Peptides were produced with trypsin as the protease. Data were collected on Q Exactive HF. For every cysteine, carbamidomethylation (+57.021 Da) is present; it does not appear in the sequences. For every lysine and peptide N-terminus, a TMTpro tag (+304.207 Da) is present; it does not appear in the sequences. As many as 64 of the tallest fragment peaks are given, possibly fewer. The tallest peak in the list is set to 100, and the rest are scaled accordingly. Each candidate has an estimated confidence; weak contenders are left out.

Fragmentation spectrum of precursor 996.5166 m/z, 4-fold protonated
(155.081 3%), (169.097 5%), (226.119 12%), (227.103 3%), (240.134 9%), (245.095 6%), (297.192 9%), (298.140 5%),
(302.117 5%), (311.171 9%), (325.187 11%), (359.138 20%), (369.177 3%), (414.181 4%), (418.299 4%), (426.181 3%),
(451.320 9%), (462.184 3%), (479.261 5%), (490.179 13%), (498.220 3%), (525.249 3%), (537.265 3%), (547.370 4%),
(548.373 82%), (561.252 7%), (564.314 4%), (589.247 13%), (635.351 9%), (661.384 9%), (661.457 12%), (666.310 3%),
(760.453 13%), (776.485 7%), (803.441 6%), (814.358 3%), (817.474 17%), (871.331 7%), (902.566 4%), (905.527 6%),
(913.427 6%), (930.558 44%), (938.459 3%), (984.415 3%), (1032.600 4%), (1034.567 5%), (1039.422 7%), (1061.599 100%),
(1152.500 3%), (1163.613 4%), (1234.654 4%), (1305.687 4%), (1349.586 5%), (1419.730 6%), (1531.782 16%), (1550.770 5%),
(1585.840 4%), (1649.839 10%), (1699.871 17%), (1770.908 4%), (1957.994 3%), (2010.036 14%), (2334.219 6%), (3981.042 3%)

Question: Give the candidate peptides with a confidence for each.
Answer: IQDVGLMPM[Oxidation]GGMVPGAVPAAAPAPEAAEEEDLPK (0.95)

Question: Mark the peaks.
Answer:
* 155.081 = int PG
* 169.097 = int PA
* 226.119 = int PGA
* 227.103 = int PE
* 240.134 = int PAA
* 245.095 = int PM[Oxidation]
* 298.140 = int APE
* 302.117 = int PM[Oxidation]G
* 311.171 = int PAAA
* 325.187 = int VPGA
* 359.138 = int PM[Oxidation]GG
* 369.177 = int APEA
* 418.299 = b1
* 451.320 = y1
* 479.261 = int PAAAPA
* 490.179 = int PM[Oxidation]GGM
* 498.220 = int PEAAE
* 537.265 = int PAPEAA
* 548.373 = y2
* 589.247 = int PM[Oxidation]GGMV
* 661.384 = b3
* 661.457 = y3
* 760.453 = b4
* 776.485 = y4
* 817.474 = b5
* 902.566 = a6
* 905.527 = y5
* 930.558 = b6
* 1034.567 = y6
* 1061.599 = b7
* 1163.613 = y7
* 1234.654 = y8
* 1305.687 = b9
* 1419.730 = b11
* 1531.782 = y11
* 1550.770 = b12
* 1585.840 = b13-64
* 1649.839 = b13
* 1699.871 = y13
* 1770.908 = y14
* 2010.036 = y17
* 2334.219 = y21

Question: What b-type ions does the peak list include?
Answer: b1, b3, b4, b5, b6, b7, b9, b11, b12 and b13.